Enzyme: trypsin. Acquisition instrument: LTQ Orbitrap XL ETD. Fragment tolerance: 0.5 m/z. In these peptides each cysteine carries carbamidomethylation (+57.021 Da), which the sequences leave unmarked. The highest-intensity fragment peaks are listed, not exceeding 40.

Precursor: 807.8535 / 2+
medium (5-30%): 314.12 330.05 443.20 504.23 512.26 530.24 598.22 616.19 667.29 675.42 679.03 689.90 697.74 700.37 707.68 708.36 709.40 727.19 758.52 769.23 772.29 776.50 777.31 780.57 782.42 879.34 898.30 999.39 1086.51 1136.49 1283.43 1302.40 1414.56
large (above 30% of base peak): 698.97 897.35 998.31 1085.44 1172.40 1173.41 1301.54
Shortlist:
- AEIESSTS[Formyl]DYDIEK [strong]
Error: -1.2 ppm | Cleavages seen: 10 of 13 | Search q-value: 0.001 | Order not shown by the fragments: D11-K14
What each peak is: {"b3": 314.12, "b4": 443.20, "y4": 504.23, "b5-H2O": 512.26, "b5": 530.24, "y5": 667.29, "y12-H2O 2+": 698.97, "b7-H2O": 700.37, "y13 2+": 772.29, "y6": 782.42, "y7-H2O": 879.34, "y7": 897.35, "y7 13C": 898.30, "y8": 998.31, "y8 13C": 999.39, "y9": 1085.44, "y9 13C": 1086.51, "y10": 1172.40, "y10 13C": 1173.41, "y11-H2O": 1283.43, "y11": 1301.54, "y11 13C": 1302.40, "y12": 1414.56}